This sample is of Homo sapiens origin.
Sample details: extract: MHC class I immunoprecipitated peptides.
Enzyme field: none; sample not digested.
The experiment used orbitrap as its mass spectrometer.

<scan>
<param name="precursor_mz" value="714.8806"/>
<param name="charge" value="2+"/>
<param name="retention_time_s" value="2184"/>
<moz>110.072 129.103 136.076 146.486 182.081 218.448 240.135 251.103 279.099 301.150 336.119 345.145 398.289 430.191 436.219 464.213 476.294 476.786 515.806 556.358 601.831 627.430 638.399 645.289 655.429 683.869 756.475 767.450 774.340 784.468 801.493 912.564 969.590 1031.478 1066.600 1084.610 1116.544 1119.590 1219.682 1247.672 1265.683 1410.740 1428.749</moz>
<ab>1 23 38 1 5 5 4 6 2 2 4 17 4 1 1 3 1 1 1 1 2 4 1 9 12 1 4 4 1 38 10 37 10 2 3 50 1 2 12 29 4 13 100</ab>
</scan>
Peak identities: 182.081 (y1), 345.145 (y2), 645.289 (y5), 774.340 (y6), 1031.478 (y9), 398.289 (b3), 556.358 (b5), 655.429 (b6), 784.468 (b7), 912.564 (b8), 969.590 (b9), 1084.610 (b10), 1247.672 (b11), 638.399 (b6-NH3), 767.450 (b7-NH3), 476.294 (b9-H2O^2+), 476.786 (b9-NH3^2+), 1066.600 (b10-H2O), 627.430 (a6), 756.475 (a7), 1219.682 (a11), 1428.749 (precursor), 251.103 (int DY-CO), 279.099 (int DY), 301.150 (int KGD), 336.119 (int GDY), 430.191 (int EKGD), 464.213 (int KGDY), 136.076 (imm Y)
Potential peptides:
- KLRASVEKGDYY [secure, 99%]
Formula: C64H101N17O20; Cleavages seen: 8 of 11; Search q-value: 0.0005; Taxon: Homo sapiens; Order not shown by the fragments: K1-R3, A4-S5